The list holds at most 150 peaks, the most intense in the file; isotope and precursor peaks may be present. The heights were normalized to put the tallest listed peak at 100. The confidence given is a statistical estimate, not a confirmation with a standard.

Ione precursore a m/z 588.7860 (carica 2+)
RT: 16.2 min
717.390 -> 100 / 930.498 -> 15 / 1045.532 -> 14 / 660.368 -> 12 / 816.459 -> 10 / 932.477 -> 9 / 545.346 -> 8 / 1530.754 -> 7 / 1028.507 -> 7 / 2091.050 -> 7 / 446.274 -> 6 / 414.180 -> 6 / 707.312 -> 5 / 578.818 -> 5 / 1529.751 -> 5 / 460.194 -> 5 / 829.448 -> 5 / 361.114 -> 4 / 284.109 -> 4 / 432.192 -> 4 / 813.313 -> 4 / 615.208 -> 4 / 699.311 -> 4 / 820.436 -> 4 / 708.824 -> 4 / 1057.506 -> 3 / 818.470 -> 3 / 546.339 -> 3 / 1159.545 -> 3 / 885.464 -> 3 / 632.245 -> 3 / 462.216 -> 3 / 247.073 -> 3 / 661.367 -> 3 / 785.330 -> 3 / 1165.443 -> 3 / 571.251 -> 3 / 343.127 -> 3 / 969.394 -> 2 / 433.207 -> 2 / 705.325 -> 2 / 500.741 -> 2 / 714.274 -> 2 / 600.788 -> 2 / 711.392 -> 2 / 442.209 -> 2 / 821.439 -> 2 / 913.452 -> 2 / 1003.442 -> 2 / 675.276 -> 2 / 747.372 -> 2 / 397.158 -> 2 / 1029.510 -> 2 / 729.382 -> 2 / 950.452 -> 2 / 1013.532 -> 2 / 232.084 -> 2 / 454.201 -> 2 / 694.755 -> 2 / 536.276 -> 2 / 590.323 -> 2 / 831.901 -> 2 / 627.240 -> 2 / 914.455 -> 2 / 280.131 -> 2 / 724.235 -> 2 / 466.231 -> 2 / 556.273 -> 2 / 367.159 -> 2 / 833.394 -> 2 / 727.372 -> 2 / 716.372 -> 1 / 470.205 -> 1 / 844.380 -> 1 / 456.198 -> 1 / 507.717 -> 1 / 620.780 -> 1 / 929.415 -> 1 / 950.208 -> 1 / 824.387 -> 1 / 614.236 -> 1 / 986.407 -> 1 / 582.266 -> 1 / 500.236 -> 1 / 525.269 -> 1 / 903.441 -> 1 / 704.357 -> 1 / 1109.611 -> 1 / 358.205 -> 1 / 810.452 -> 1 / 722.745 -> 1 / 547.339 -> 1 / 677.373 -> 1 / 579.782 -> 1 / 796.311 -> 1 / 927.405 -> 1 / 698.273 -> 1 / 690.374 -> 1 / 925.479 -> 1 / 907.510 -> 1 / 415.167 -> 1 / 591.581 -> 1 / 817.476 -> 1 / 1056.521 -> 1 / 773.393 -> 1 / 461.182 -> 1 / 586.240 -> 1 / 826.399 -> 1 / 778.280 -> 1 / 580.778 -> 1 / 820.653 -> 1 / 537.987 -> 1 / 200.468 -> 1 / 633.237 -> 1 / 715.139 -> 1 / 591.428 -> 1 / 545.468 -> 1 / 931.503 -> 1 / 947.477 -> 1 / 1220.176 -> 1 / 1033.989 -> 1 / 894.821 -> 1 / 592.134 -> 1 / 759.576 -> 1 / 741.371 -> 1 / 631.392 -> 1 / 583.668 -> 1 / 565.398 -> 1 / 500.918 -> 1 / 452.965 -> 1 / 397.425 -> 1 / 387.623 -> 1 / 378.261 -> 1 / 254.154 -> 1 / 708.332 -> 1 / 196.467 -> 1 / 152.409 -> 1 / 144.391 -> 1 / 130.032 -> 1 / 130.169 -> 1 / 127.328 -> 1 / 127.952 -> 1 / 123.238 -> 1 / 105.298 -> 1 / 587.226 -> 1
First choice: MDNVGDVAVTR
Confidence in the match: 0.99
Chemical formula: C47H81N15O18S; Calculated mass: 1175.5605 Da; Intensity explained: 50%; Bond coverage: 7 of 10; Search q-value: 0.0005; Observed mass: 1175.557 Da; Order not fixed by the main ion series: A8-R11
Peaks accounted for:
ion	m/z
b2	247.073
y3-NH3	358.205
b3	361.114
a4	432.192
y4	446.274
b4	460.194
y5	545.346
parent-H2O²⁺	579.782
b6-H2O	614.236
b6-NH3	615.208
b6	632.245
y6	660.368
y6 M+1	661.367
b7-NH3	714.274
y7	717.390
b8-NH3	785.330
y8	816.459
y9	930.498
y9 M+1	931.503
y10-NH3	1028.507
y10-NH3 M+1	1029.510
y10	1045.532

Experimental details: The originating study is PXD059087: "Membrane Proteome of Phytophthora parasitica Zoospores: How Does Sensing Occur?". The origin of the sample is Phytophthora nicotianae. Sample details: material: zoospore cell body membrane fraction; time: zoospore stage; medium: V8 liquid medium, then 2% water agar for 7 days, zoospores released in water; extract: membrane-enriched (Mem-PER), SDS-PAGE gel band in-gel tryptic digest. Digestion protease: trypsin. Measured on timsTOF Pro.